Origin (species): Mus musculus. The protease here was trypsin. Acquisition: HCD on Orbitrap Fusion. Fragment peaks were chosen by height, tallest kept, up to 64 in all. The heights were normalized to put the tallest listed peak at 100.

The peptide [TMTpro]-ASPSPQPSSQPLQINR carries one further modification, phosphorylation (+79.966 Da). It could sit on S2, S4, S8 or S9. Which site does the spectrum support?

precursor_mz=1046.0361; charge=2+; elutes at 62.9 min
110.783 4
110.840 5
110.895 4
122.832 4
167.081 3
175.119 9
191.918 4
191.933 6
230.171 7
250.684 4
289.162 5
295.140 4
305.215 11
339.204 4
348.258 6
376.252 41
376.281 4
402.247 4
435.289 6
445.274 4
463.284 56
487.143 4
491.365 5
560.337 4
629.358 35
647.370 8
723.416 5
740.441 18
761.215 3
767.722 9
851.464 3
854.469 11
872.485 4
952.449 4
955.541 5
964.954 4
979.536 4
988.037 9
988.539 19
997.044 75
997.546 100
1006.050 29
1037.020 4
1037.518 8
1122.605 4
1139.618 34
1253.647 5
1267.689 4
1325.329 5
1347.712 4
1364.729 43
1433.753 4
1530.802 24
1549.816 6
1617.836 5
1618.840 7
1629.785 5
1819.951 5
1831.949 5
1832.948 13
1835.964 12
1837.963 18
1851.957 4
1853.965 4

Site assignment: S4 ([TMTpro]-ASPS[Phospho]PQPSSQPLQINR). S4, not S2, is consistent with b2 at 463.284 and b3 at 560.337. The observation of b6 at 952.449, y10 at 1139.618 and y12 at 1364.729 is consistent with S4 and inconsistent with S8. There is a fit between y8 at 955.541, y10 at 1139.618 and y12 at 1364.729 and S4, and none between y8 at 955.541, y10 at 1139.618 and y12 at 1364.729 and S9.

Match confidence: very high
Annotated peaks: 175.12 is y1 | 289.16 is y2 | 402.25 is y3 | 740.44 is y6 | 955.54 is y8 | 1139.62 is y10 | 1267.69 is y11 | 1364.73 is y12 | 376.25 is b1 | 463.28 is b2 | 560.34 is b3 | 952.45 is b6 | 723.42 is y6-NH3 | 1347.71 is y12-NH3 | 1433.75 is y13-H3PO4 | 1530.80 is y14-H3PO4 | 1617.84 is y15-H3PO4 | 445.27 is b2-H2O | 629.36 is b4-H3PO4 | 854.47 is b6-H3PO4 | 1253.65 is b10-H3PO4 | 348.26 is a1 | 435.29 is a2 | 997.04 is precursor-H3PO4++ | 1037.02 is precursor-H2O++ | 1037.52 is precursor-NH3++ | 339.20 is int. QPL | 305.22 is whole tag | 997.55 is precursor-H3PO4++ 13C | 1618.84 is y15-H3PO4 13C